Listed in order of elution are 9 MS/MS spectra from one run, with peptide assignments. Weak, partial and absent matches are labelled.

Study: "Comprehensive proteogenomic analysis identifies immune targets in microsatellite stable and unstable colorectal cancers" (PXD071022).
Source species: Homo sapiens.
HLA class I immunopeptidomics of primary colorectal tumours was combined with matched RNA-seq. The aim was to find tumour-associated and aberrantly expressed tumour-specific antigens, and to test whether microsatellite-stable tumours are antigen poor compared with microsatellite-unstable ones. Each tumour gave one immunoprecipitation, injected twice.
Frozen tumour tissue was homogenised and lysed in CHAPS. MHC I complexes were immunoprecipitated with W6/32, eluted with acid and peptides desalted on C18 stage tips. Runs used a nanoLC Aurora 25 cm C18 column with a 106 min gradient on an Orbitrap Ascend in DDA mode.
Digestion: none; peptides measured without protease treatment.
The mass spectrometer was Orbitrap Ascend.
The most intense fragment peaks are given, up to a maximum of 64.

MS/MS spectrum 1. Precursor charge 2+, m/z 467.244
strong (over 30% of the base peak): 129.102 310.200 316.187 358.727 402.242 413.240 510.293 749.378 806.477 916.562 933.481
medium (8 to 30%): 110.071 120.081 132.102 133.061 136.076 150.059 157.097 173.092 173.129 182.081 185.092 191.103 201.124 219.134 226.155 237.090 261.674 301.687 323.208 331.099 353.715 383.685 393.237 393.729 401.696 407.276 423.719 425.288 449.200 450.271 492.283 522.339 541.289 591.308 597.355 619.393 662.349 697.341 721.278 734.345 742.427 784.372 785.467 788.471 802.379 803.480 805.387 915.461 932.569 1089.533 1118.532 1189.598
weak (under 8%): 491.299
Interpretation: KAFGHSSSL (0.90)
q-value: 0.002
Matched peaks: 110.071 = H immonium, 120.081 = F immonium, 132.102 = y1, 201.124 = y2-H2O, 219.134 = y2, 401.696 = b8²⁺, 541.289 = b5, 697.341 = b7-H2O, 734.345 = y7, 784.372 = b8-H2O, 802.379 = b8, 805.387 = y8, 933.481 = parent
Likely also present: KPKAPPPSL [z=2] - 226.155 = b2, 316.187 = y3, 413.240 = y4, 425.288 = b4, 510.293 = y5, 522.339 = b5, 619.393 = b6, 803.480 = b8, 806.477 = y8

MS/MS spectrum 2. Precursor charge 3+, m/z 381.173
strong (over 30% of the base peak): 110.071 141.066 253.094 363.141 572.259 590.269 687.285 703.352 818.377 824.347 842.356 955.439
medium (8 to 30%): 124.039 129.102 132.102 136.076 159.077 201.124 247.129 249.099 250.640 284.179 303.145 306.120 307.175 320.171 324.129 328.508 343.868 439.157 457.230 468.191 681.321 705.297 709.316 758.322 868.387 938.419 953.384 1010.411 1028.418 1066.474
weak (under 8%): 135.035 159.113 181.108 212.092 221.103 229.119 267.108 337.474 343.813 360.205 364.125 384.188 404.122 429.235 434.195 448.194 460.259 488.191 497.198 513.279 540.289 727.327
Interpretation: GEHDYRHDI (0.99)
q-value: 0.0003
Matched peaks: 110.071 = H immonium, 132.102 = y1, 136.076 = Y immonium, 159.077 = a2, 229.119 = y2-H2O, 247.129 = y2, 306.120 = b3-H2O, 324.129 = b3, 384.188 = y3, 439.157 = b4, 448.194 = b7²⁺, 457.230 = internal YRH, 497.198 = b8-NH3²⁺, 540.289 = y4, 572.259 = internal HDYR, 703.352 = y5, 758.322 = b6, 818.377 = y6, 938.419 = y7-NH3, 955.439 = y7, 1010.411 = b8, 1066.474 = y8-H2O

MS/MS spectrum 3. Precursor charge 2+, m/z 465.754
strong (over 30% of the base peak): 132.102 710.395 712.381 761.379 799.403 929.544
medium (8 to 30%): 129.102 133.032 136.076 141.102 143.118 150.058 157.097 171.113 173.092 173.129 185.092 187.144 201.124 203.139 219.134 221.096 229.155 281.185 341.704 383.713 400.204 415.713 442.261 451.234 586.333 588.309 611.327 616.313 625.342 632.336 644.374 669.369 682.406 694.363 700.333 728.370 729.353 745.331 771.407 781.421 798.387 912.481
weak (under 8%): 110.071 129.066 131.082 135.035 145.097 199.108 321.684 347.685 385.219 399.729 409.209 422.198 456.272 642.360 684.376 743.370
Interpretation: QPRTAASSL (0.90)
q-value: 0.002
Matched peaks: 132.102 = y1, 201.124 = y2-H2O, 219.134 = y2, 347.685 = b7-H2O²⁺, 400.204 = b8²⁺, 625.342 = b6, 684.376 = a7, 694.363 = b7-H2O, 712.381 = b7, 771.407 = a8, 799.403 = b8

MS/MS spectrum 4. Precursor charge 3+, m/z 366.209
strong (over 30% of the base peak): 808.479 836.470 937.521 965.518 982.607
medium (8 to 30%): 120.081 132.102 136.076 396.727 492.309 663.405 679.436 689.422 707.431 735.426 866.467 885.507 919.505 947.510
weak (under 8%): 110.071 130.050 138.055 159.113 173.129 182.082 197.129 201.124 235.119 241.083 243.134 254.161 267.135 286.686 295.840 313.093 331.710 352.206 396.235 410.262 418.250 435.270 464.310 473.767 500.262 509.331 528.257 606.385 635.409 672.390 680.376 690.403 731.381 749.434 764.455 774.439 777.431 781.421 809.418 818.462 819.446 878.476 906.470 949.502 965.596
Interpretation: RPRVPTEEL (0.99)
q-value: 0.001
Matched peaks: 132.102 = y1, 243.134 = y2-H2O, 254.161 = b2, 410.262 = b3, 492.309 = b4-NH3, 509.331 = b4, 606.385 = b5, 679.436 = a6, 680.376 = internal PRVPTE, 689.422 = b6-H2O, 690.403 = b6-NH3, 707.431 = b6, 808.479 = a7, 818.462 = b7-H2O, 819.446 = b7-NH3, 836.470 = b7, 937.521 = a8, 947.510 = b8-H2O, 965.518 = b8

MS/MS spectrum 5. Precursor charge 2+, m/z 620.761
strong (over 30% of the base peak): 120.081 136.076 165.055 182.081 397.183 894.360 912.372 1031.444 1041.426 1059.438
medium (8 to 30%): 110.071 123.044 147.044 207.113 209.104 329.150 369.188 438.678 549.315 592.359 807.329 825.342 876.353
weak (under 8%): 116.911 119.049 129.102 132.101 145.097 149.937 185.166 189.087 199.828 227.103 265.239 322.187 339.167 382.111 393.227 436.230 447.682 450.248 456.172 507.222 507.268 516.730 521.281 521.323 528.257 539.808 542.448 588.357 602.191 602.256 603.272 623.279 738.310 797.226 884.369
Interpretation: TSAHPEDSSFY (0.99)
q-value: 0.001
Matched peaks: 110.071 = H immonium, 120.081 = F immonium, 136.076 = Y immonium, 182.081 = y1, 189.087 = b2, 209.104 = internal AH, 227.103 = internal PE, 329.150 = y2, 369.188 = a4, 397.183 = b4, 447.682 = b9-H2O²⁺, 623.279 = b6, 738.310 = b7, 807.329 = b8-H2O, 825.342 = b8, 884.369 = a9, 894.360 = b9-H2O, 912.372 = b9, 1031.444 = a10, 1041.426 = b10-H2O, 1059.438 = b10

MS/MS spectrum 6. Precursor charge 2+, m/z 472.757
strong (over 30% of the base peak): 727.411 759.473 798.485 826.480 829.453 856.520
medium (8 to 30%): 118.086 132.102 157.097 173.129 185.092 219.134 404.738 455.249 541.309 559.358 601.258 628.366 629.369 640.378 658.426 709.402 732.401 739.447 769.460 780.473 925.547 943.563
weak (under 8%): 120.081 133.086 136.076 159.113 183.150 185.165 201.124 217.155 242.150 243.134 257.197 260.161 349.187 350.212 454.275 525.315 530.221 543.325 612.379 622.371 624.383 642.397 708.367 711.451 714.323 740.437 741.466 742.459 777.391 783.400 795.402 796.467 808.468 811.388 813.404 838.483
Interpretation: ISHSSLTSL (0.50); else anything else (0.50)
Matched peaks: 132.102 = y1, 173.129 = a2, 201.124 = b2, 219.134 = y2, 708.367 = b7-H2O, 795.402 = b8-H2O, 813.404 = b8
Likely also present: SPTVRVSVV [z=2] - 118.086 = y1, 185.092 = b2, 217.155 = y2, 541.309 = b5, 559.358 = y5, 640.378 = b6, 658.426 = y6, 727.411 = b7, 759.473 = y7, 826.480 = b8, 856.520 = y8

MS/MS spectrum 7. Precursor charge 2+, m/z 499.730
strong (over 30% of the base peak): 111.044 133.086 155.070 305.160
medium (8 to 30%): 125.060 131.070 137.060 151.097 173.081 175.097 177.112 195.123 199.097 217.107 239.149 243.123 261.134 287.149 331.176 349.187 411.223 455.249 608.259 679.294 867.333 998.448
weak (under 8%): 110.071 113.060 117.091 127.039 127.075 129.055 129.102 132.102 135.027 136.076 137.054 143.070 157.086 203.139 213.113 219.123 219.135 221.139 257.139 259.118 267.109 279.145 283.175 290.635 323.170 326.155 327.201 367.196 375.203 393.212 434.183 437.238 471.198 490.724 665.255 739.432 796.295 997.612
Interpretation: HEFGHAMGL (0.90)
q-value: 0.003
Matched peaks: 110.071 = H immonium, 132.102 = y1, 267.109 = b2, 434.183 = b8²⁺, 471.198 = b4, 490.724 = parent-H2O²⁺, 608.259 = b5, 679.294 = b6, 998.448 = parent

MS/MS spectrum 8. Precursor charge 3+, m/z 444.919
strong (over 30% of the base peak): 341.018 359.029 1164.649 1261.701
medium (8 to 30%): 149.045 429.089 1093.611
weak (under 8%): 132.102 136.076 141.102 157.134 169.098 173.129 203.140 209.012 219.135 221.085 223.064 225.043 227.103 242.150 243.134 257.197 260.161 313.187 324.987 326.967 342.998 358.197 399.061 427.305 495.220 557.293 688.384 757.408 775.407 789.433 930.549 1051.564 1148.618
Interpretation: APAYSRALSRQL (0.99)
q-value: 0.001
Matched peaks: 132.102 = y1, 136.076 = Y immonium, 141.102 = a2, 169.098 = b2, 242.150 = y2-H2O, 243.134 = y2-NH3, 260.161 = y2, 930.549 = y8, 1093.611 = y9, 1164.649 = y10, 1261.701 = y11

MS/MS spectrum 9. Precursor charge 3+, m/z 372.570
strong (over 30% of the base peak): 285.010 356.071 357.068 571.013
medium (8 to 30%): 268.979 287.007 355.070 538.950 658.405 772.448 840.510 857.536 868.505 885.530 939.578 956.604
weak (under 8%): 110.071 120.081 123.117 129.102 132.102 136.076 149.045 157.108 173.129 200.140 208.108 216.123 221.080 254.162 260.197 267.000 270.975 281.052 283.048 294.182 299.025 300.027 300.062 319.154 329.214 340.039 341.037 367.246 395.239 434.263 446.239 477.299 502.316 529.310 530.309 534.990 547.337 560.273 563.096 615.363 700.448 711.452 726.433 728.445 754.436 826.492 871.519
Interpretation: RPLYKNIVL (0.99)
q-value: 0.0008
Matched peaks: 132.102 = y1, 136.076 = Y immonium, 254.162 = b2, 367.246 = b3, 434.263 = b7-H2O²⁺, 502.316 = a4, 530.309 = b4, 658.405 = b5, 754.436 = b6-H2O, 772.448 = b6, 857.536 = a7, 868.505 = b7-NH3, 885.530 = b7